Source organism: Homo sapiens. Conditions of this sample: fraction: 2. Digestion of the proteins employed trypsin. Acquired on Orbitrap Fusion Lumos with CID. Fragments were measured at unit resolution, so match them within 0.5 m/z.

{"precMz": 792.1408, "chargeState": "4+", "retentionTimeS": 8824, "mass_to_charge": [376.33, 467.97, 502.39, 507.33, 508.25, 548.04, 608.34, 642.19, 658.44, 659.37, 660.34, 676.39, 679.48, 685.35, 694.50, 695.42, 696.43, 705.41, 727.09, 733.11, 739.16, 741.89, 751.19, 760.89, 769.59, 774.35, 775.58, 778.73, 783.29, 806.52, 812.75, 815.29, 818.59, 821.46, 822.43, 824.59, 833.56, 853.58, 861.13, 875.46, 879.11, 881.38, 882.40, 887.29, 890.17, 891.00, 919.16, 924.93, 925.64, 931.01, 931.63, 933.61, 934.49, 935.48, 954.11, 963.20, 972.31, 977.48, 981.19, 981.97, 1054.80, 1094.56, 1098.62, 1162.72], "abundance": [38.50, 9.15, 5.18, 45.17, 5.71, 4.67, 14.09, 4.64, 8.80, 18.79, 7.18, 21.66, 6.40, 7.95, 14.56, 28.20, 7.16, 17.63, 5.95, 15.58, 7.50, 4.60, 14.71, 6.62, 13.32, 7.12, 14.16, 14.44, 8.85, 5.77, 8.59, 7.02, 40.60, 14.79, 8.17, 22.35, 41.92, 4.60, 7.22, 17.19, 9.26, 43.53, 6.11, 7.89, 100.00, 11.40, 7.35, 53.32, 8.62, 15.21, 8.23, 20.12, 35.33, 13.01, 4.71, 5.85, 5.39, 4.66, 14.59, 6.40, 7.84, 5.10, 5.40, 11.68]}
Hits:
1. (tmt)-ELADYLC(cam)EDAQQLSLEDTFSTMK(tmt): confident, 99%
Modified residues: a TMT 6/10/11-plex tag on the N-terminus, carbamidomethylation on C7 and a TMT 6/10/11-plex tag on K23
Precursor error: +1.3 ppm
Bonds covered: 14 of 22
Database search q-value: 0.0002
Taxon: Homo sapiens
Neutral mass: 3164.534 Da
Residues the ladder does not order: E1-D4, E8-A10, L15-T18
Peak assignments: {"376.33": "y1", "507.33": "y2", "608.34": "y3", "695.42": "y4", "694.50": "y10^2+", "751.19": "y11^2+", "879.11": "y13^2+", "658.44": "b4", "821.46": "b5", "934.49": "b6", "467.97": "b6^2+", "1094.56": "b7", "769.59": "b11^2+", "833.56": "b12^2+", "890.17": "b13^2+", "933.61": "b14^2+", "1162.72": "b18^2+", "981.19": "b15-18^2+", "508.25": "y2 M+1", "696.43": "y4 M+1", "822.43": "b5 M+1", "935.48": "b6 M+1"}